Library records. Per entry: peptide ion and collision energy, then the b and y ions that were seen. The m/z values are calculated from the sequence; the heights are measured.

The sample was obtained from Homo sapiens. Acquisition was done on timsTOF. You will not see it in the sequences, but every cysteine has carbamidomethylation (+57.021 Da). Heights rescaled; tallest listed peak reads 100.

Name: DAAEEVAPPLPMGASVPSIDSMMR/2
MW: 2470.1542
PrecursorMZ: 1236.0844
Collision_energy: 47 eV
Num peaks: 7
516.194 60 b5+
615.262 100 b6+
686.299 51 b7+
783.352 74 b8+
880.405 72 b9+
936.428 89 y8+
993.489 39 b10+

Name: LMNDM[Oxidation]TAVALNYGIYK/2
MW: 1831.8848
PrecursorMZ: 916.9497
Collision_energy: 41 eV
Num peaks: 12
359.175 81 b3+
423.260 63 y3+
643.345 64 y5+
757.388 54 y6+
870.472 61 y7+
892.390 34 b8+
941.509 52 y8+
963.427 45 b9+
1040.578 55 y9+
1076.511 63 b10+
1353.618 100 b12+
1410.639 38 b13+

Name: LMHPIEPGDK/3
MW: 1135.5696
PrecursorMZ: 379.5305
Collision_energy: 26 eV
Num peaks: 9
319.161 98 y3+
382.191 54 b3+
416.214 66 y4+
512.250 58 y9++
545.257 38 y5+
592.328 56 b5+
658.341 100 y6+
721.370 41 b6+
755.393 60 y7+

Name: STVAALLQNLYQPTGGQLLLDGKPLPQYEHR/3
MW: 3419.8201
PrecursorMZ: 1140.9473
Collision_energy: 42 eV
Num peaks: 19
359.193 91 b4+
430.230 41 b5+
543.314 100 b6+
612.828 60 y10++
656.398 68 b7+
784.456 57 b8+
898.499 85 b9+
1011.583 25 b10+
1039.532 41 y8+
1060.068 58 y19++
1124.098 46 y20++
1174.647 53 b11+
1205.629 79 y21++
1262.171 27 y22++
1302.705 53 b12+
1319.193 38 y23++
1383.222 71 y24++
1439.764 49 y25++
1496.306 55 y26++

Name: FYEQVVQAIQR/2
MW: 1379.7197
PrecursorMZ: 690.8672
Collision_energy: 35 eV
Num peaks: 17
303.178 34 y2+
311.139 37 b2+
416.262 46 y3+
440.182 61 b3+
487.299 39 y4+
568.240 53 b4+
615.357 49 y5+
667.309 55 b5+
714.426 100 y6+
766.377 24 b6+
813.494 43 y7+
894.436 22 b7+
941.553 25 y8+
965.473 33 b8+
1070.595 21 y9+
1078.557 18 b9+
1233.659 13 y10+

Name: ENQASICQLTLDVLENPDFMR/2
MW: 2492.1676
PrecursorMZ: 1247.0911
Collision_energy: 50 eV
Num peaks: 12
306.159 64 y2+
443.188 44 b4+
665.308 100 y5+
779.350 76 y6+
908.393 32 y7+
931.394 53 b8+
1021.477 31 y8+
1044.478 25 b9+
1120.546 47 y9+
1235.573 22 y10+
1348.657 24 y11+
1449.704 31 y12+

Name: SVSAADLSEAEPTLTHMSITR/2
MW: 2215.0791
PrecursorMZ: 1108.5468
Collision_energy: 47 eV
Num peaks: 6
274.140 100 b3+
607.323 47 y5+
931.437 71 b10+
1156.614 73 y10+
1258.580 82 b13+
1285.657 49 y11+

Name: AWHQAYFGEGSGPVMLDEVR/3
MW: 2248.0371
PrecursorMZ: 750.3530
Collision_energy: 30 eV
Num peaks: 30
395.183 36 b3+
403.230 43 y3+
452.709 56 b7++
479.755 87 y8++
508.266 28 y9++
518.257 64 y4+
523.241 72 b4+
545.741 57 b9++
551.782 54 y10++
574.251 91 b10++
580.292 81 y11++
594.278 34 b5+
617.767 55 b11++
631.341 75 y5+
744.339 100 b14++
757.342 28 b6+
762.381 34 y6+
809.859 43 b15++
861.450 29 y7+
904.410 57 b7+
958.503 24 y8+
961.432 38 b8+
988.436 31 b18++
1015.524 32 y9+
1090.474 27 b9+
1102.556 33 y10+
1147.496 47 b10+
1159.578 50 y11+
1234.528 34 b11+
1291.549 32 b12+

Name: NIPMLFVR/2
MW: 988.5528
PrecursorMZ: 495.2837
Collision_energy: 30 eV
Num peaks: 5
274.187 8 y2+
421.256 6 y3+
534.340 12 y4+
665.380 26 y5+
762.433 100 y6+

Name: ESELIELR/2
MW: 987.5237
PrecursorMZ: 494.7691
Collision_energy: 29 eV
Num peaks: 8
217.082 74 b2+
346.124 100 b3+
459.209 92 b4+
530.330 61 y4+
572.293 34 b5+
643.414 44 y5+
772.456 50 y6+
859.488 32 y7+

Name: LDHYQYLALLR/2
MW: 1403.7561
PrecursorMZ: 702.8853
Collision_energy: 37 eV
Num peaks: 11
366.177 90 b3+
401.287 66 y3+
472.324 100 y4+
585.408 87 y5+
657.299 69 b5+
748.472 37 y6+
820.362 84 b6+
876.530 83 y7+
933.446 64 b7+
1004.484 90 b8+
1039.594 85 y8+

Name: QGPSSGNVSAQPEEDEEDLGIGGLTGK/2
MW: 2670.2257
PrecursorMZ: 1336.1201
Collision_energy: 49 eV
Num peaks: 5
532.309 67 y6+
702.414 100 y8+
815.499 67 y9+
1013.465 37 b11+
1188.611 74 y12+

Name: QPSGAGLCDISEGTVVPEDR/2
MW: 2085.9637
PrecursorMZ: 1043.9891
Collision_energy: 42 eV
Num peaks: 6
498.231 100 b6+
516.241 64 y4+
714.378 42 y6+
1001.490 40 y9+
1088.522 22 y10+
1316.633 38 y12+

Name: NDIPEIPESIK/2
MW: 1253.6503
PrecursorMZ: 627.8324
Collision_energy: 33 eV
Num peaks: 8
230.077 54 b2+
343.161 43 b3+
569.257 29 b5+
573.324 39 y5+
686.408 26 y6+
815.451 55 y7+
912.504 100 y8+
1025.588 68 y9+